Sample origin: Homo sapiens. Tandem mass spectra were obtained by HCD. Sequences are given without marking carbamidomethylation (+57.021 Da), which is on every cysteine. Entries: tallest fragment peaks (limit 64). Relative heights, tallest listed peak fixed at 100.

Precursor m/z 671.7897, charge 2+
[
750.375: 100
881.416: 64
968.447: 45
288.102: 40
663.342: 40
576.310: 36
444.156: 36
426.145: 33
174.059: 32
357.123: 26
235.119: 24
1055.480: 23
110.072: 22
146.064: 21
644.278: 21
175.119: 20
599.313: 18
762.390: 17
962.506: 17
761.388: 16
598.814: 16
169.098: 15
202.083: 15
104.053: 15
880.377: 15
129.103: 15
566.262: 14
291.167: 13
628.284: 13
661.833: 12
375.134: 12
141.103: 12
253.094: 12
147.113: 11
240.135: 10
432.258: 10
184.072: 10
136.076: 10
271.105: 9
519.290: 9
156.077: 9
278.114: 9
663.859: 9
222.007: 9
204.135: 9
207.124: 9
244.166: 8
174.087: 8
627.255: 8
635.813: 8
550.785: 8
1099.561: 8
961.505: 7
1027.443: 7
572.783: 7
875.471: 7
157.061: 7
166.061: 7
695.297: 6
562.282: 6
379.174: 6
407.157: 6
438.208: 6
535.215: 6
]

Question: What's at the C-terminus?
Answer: Arginine (R).

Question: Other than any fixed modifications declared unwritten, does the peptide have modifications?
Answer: Yes. To be listed: acetylation on the N-terminus.

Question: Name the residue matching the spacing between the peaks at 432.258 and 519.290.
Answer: Subtraction gives 87.032, which matches the residue mass of serine (S) (87.032).

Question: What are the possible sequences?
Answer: (ac)-MNSSMSSGSGSLR [secure, 99%]

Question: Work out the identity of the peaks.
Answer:
ion	m/z
Imm-M	104.053
a1	146.064
b1	174.059
internal NS-CO	174.087
y1	175.119
internal NS-H2O	184.072
internal NS	202.083
b2	288.102
b3-H2O	357.123
b3	375.134
y4	432.258
b4-H2O	444.156
y5	519.290
y6	576.310
y7	663.342
y8	750.375
y9	881.416
y10	968.447
y11	1055.480
Probably mixed in: GSPHSLPLMESGK (2+, m/z 670.34): y1 147.113, y2 204.135, y3 291.167, b4 379.174, y7 761.388, y9 961.505